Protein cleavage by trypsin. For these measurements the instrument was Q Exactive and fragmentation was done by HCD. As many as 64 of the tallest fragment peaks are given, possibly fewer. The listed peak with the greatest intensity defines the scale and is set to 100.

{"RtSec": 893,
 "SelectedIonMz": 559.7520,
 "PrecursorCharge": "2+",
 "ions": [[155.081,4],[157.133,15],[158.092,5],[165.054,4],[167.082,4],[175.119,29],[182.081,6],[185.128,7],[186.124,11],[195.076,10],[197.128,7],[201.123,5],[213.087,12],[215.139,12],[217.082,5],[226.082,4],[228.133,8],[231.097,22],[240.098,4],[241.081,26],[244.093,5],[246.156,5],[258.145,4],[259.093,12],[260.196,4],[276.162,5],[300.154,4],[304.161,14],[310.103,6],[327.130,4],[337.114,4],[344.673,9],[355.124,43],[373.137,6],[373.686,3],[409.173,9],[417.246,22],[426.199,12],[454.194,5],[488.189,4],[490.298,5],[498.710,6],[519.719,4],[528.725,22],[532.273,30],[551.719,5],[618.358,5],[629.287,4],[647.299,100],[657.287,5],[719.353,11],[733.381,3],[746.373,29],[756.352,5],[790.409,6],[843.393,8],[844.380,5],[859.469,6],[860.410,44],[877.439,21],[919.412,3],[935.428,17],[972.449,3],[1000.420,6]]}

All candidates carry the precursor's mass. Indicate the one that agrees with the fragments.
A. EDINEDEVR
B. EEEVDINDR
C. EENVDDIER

EENVDDIER, labeled C.

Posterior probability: 99%
Peak annotations: 175.119 y1+ +R, 304.161 y2+ +E, 417.246 y3+ +I, 532.273 y4+ +D, 647.299 y5+ +D, 746.373 y6+ +V, 373.686 y6++, 860.410 y7+ +N, 259.093 b2+ +EE, 373.137 b3+ +N, 158.092 y1-NH3+, 629.287 y5-H2O+, 241.081 b2-H2O+, 355.124 b3-H2O+, 454.194 b4-H2O+, 231.097 a2+, 226.082 internal EN-H2O, 244.093 internal EN